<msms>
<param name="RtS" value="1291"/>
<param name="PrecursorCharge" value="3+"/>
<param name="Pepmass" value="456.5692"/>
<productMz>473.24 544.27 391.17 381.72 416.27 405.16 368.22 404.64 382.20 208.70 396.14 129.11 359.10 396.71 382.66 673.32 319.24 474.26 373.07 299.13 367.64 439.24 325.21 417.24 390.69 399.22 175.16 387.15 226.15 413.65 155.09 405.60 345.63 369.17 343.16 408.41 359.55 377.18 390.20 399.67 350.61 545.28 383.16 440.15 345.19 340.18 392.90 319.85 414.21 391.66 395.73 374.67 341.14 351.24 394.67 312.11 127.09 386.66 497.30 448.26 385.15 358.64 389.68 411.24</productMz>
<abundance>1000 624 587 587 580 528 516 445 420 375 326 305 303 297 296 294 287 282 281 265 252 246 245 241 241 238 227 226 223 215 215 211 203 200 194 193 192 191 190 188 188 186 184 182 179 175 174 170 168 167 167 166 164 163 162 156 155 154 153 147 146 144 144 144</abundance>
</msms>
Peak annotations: 175.16 -> y1, 319.24 -> y3, 416.27 -> y4, 208.70 -> y4(2+), 473.24 -> y5, 544.27 -> y6, 673.32 -> y7, 226.15 -> b2, 368.22 -> b4, 399.22 -> y4-17, 351.24 -> b4-17, 448.26 -> b9(2+) or b5-17, 474.26 -> y5 iso1, 545.28 -> y6 iso1
Peptide: PKAAPTEEAGPSGR, confident
Theoretical neutral mass: 1366.6841 Da
Share of listed intensity explained: 30%
Source protein: Uncharacterized protein (CHLRE_08g368500v5, A8J450)
Residues: 2-15
Species: Chlamydomonas reinhardtii
Neutral mass: 1366.686 Da
Residues whose order the peaks leave open: P1-K2, P5-E7, S12-G13

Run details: Sample species: Chlamydomonas reinhardtii. Experimental condition: material: cells; genotype: expressing Venus-3xFLAG-tagged chloroplast protein; treatment: anti-FLAG affinity purification; medium: TP medium, air bubbling, 150 umol photons m-2 s-1 light; extract: FLAG pull-down eluate, in-gel tryptic digest. Digested with trypsin. Data were collected on Orbitrap Fusion Lumos. MS2 resolution: low (0.5 m/z tolerance).